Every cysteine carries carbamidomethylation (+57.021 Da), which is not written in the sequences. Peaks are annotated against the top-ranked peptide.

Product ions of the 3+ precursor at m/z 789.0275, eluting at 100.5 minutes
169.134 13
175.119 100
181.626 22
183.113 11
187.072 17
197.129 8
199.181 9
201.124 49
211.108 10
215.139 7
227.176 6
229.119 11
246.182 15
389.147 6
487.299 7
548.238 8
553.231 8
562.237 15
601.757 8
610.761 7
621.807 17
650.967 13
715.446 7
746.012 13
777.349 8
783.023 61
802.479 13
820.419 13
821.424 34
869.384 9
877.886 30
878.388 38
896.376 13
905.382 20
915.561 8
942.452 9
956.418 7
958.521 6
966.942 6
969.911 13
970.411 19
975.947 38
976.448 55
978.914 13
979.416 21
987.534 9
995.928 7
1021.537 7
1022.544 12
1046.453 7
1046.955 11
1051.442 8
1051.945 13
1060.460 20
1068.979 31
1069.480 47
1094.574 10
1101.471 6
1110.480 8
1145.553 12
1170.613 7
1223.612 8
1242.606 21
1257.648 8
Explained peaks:
ion	m/z
y2	246.182
y9	1145.553
y10	1242.606
y10 2+	621.807
y14 2+	877.886
y16 2+	975.947
y18 2+	1068.979
y19 3+	746.012
b2	229.119
y16-H2O 2+	966.942
y18-NH3 2+	1060.460
b2-H2O	211.108
a2	201.124
p-H2O 3+	783.023
y14 2+ iso1	878.388
y16 2+ iso1	976.448
y18 2+ iso1	1069.480
ID: EVGEPVPFTEPPESFEFYVK with a calcium ion in place of two protons (+37.947 Da) (unlocalised)
Confidence: 40%
Observed mass: 2364.061 Da

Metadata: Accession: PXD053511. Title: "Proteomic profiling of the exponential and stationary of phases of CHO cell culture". Sampled organism(s): Cricetulus griseus. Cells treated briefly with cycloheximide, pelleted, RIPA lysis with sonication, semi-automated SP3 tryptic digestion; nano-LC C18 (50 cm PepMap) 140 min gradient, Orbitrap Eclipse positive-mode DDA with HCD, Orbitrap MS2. Recorded for this sample: strain: CHO-K1GS (non-antibody producing); material: cell pellet; medium: CD FortiCHO with 4 mM L-glutamine; treatment: cycloheximide before harvest; dose: 100 µg/ml for 5 min; time: 96 h (exponential phase). The proteins were cleaved with trypsin. The instrument was Orbitrap Eclipse, and the fragmentation method was HCD.